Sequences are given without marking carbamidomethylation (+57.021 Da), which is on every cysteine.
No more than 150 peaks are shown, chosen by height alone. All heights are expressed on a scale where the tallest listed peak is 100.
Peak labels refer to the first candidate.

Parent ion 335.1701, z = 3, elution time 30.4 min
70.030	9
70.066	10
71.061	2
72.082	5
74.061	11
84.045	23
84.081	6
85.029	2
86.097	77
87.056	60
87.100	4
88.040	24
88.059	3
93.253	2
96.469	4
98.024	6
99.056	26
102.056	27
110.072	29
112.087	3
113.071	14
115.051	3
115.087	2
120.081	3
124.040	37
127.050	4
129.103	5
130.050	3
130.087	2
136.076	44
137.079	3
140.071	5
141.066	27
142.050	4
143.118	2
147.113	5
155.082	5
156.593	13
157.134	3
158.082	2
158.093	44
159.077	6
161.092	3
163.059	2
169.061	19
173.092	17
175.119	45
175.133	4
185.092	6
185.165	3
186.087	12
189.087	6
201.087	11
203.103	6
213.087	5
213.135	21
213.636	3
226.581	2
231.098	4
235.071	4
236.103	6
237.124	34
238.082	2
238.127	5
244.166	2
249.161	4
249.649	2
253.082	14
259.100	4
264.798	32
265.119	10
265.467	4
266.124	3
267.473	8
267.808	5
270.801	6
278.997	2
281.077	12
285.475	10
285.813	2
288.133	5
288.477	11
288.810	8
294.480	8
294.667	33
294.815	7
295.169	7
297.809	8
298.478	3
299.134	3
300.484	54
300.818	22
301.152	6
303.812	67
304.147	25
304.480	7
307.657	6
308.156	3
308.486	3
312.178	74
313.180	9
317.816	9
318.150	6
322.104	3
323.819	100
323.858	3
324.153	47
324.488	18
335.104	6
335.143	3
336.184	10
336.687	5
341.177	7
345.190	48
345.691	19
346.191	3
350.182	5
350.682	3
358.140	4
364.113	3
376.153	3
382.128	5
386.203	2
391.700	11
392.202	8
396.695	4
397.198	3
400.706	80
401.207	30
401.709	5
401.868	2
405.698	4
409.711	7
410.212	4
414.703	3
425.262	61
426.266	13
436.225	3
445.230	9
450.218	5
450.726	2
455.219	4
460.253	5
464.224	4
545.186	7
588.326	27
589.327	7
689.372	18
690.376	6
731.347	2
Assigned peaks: y1 175.12, y2 312.18, y2^2+ 156.59, y3 425.26, y3^2+ 213.14, y4 588.33, y4^2+ 294.67, y5 689.37, y5^2+ 345.19, y6^2+ 409.71, y7^2+ 445.23, b2 186.09, y6-H2O^2+ 400.71, y7-H2O^2+ 436.23, b2-NH3 169.06, a1 87.06, a2 158.09, internal AE-CO 173.09, internal AE 201.09, internal ET-CO 203.10, internal ET-H2O 213.09, internal ET 231.10, internal TY-CO 237.12, internal TY 265.12, imm(T) 74.06, imm(E-H2O) 84.05, imm(L/I) 86.10, imm(E) 102.06, imm(H) 110.07, imm(R-NH3) 112.09, imm(Y) 136.08, imm(L/I) isotope 87.10, a1 isotope 88.06, imm(Y) isotope 137.08, y3^2+ isotope 213.64, internal TY-CO isotope 238.13, internal TY isotope 266.12, y4^2+ isotope 295.17, y2 isotope 313.18, y5^2+ isotope 345.69, y5^2+ 2nd isotope 346.19, y6-H2O^2+ isotope 401.21, y6-H2O^2+ 2nd isotope 401.71, y6^2+ isotope 410.21, y3 isotope 426.27, y4 isotope 589.33, y5 isotope 690.38
Proposed sequence: NAETYLHR (confidence 99%)
Formula: C43H66N14O14 | Monoisotopic mass: 1002.4883 Da | Error: +0.2 ppm | Share of listed intensity explained: 52% | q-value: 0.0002

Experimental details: The study covers Caenorhabditis briggsae and Pristionchus pacificus. enzyme=trypsin. The spectra come from Q Exactive Plus, and fragmentation was by HCD.